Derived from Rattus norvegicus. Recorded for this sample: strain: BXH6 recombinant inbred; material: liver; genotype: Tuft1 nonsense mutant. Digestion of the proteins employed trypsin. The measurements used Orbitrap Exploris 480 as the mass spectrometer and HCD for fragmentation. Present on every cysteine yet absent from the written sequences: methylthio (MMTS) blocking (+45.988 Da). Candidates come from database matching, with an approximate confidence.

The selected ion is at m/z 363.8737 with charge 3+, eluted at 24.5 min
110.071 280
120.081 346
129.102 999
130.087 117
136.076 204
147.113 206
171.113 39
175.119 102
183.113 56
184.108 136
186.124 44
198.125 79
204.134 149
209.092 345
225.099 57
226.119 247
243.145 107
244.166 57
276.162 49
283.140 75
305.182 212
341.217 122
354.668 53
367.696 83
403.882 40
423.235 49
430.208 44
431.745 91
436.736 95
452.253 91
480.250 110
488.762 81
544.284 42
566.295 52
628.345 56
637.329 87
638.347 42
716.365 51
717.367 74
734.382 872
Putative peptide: LNKPANFTGK
Conf.: very strong, 99%
Modifications: none
Precursor error: +1.3 ppm
Bond coverage: 9 of 9
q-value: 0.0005
Protein: Dimethylglycine dehydrogenase, mitochondrial (Dmgdh, A0A0G2K9Y2)
Residues: 768-777
Precursor neutral mass: 1088.599 Da
Residues the ladder does not order: none
Fragment matches:
  129.102 y1-H2O
  734.382 y7
  120.081 immonium F
  305.182 y3
  147.113 y1
  204.134 y2
  130.087 y1-NH3
  480.250 y9-NH3^2+
  243.145 NK internal
  431.745 y8^2+
  452.253 y4
  637.329 y6
  367.696 y7^2+
  488.762 y9^2+
  283.140 PAN internal
  717.367 y7-NH3
  566.295 y5
  716.365 y7-H2O
  423.235 y8-NH3^2+
  186.124 y2-H2O
  430.208 PANF internal